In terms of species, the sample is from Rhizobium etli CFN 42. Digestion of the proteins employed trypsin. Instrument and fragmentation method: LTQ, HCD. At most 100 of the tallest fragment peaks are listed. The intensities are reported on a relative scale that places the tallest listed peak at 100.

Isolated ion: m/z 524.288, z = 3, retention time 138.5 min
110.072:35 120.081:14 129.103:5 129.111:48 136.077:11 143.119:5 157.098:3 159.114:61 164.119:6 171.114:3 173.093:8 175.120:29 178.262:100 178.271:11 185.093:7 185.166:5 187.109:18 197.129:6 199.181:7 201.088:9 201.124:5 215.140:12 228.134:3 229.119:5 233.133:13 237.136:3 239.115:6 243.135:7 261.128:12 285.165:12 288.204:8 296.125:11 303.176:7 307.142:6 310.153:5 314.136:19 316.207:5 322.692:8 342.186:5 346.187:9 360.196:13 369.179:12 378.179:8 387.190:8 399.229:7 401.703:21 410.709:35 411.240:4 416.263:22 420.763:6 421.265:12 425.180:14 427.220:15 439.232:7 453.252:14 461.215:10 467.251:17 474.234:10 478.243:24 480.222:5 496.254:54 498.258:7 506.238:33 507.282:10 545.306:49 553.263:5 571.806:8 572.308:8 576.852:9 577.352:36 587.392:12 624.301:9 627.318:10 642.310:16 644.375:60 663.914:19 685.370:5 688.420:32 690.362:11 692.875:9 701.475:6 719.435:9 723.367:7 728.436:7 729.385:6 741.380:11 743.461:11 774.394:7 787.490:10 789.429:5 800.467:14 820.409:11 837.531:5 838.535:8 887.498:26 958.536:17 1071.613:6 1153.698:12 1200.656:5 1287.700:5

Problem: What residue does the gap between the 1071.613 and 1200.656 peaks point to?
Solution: The gap amounts to 129.043; the matching residue is glutamate (E) at residue mass 129.043.

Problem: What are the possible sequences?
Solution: SVPSELASGVVEQLR - secure, 99%

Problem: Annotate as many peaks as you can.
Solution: 175.120: y1 | 288.204: y2 | 416.263: y3 | 545.306: y4 | 644.375: y5 | 322.692: y5 2+ | 800.467: y7 | 887.498: y8 | 958.536: y9 | 1071.613: y10 | 1200.656: y11 | 1287.700: y12 | 692.875: y13 2+ | 187.109: b2 | 159.114: a2 | 296.125: internal PSE-H2O | 314.136: internal PSE | 427.220: internal PSEL | 498.258: internal PSELA